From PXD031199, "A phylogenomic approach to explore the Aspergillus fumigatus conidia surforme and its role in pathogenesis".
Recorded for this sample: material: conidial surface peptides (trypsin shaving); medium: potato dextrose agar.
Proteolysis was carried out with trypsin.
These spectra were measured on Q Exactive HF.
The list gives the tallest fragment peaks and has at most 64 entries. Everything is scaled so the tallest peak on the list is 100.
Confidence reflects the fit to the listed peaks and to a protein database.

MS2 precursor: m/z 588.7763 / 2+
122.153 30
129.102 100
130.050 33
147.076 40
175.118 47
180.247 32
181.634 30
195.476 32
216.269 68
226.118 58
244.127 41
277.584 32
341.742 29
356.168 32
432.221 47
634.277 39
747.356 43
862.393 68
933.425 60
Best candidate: GSVADLSDQER
Probability correct: 0.99
Other possibilities: none
Modifications: none; Calculated monoisotopic mass: 1175.5418 Da; Precursor mass error: -3.2 ppm; Bond coverage: 6 of 10; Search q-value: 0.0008; Neutral mass: 1175.538 Da
Labelled peaks: y1 +R = 175.12 | y3 +QE = 432.22 | y5 +SD = 634.28 | y6 +L = 747.36 | y7 +D = 862.39 | y8 +A = 933.43 | b3 +GSV = 244.13 | b3-H2O = 226.12